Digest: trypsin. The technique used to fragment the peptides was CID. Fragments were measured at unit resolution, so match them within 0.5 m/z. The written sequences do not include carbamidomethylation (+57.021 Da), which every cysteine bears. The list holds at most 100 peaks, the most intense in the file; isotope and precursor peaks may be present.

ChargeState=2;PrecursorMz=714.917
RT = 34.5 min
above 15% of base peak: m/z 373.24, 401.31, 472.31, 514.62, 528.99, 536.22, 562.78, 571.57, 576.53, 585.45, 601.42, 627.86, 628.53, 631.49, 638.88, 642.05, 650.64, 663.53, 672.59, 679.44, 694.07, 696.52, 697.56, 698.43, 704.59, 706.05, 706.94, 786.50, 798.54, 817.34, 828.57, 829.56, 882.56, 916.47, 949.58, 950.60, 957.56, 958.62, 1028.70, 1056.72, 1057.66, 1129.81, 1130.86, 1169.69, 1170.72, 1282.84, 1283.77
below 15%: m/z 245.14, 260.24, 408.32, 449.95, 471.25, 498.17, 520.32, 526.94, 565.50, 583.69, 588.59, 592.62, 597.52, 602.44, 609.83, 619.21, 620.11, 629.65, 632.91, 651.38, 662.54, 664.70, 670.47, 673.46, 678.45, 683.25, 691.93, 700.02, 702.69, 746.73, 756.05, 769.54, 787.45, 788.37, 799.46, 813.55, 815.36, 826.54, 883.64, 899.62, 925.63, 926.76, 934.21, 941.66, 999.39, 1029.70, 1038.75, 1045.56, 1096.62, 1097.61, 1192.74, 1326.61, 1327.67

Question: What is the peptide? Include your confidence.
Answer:
1. LMRPSKDEVLIK: 99%

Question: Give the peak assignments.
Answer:
mz,ion
245.14,b2
260.24,y2
373.24,a3 or y3
401.31,b3
472.31,y4
498.17,b4
585.45,b5
601.42,y5
602.44,y5 13C
642.05,b11 2+
706.05,p-H2O 2+
826.54,y7-H2O
828.57,b7
829.56,b7 13C
957.56,b8
958.62,b8 13C
1028.70,y9
1029.70,y9 13C
1056.72,b9
1057.66,b9 13C
1169.69,b10
1170.72,b10 13C
1282.84,b11
1283.77,b11 13C

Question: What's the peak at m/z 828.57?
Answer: m/z 828.57 represents b7, namely the first 7 residues (LMRPSKD), charge 1+.